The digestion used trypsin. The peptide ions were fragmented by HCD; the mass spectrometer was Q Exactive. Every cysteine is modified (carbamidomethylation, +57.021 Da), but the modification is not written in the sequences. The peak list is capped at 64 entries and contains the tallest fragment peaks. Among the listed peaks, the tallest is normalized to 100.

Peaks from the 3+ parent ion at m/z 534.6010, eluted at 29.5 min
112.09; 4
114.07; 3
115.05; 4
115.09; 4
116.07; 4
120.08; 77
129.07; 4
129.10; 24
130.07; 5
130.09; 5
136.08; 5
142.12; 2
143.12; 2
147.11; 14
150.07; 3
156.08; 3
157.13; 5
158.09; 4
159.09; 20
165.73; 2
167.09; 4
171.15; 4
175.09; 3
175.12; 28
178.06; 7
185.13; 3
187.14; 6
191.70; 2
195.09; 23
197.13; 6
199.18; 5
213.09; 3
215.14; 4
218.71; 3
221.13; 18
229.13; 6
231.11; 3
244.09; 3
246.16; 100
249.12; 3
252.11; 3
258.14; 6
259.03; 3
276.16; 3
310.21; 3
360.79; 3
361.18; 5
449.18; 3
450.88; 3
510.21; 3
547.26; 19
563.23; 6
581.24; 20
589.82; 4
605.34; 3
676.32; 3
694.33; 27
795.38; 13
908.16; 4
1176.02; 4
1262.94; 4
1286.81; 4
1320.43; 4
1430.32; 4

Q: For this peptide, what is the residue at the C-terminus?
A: That is arginine (R).

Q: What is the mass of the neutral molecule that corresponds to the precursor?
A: A neutral mass of 1600.781 Da follows from (m/z − 1.00728) × 3.

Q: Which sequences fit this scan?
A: GHGGGGSAILTFWDAR 99%

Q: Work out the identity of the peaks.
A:
112.09: immonium R-17
115.05: GG internal
120.08: immonium F
157.13: AI-28 internal
158.09: y1-17
159.09: immonium W
167.09: a2
175.12: y1
185.13: AI internal
187.14: LT-28 internal
195.09: b2
197.13: LT-18 internal
215.14: LT internal
221.13: TF-28 internal
229.13: y2-17
231.11: TF-18 internal
246.16: y2
249.12: TF internal
252.11: b3
361.18: y3
449.18: FWD internal
510.21: b7
547.26: y4
563.23: b8-18
581.24: b8
676.32: b9-18
694.33: b9
795.38: y6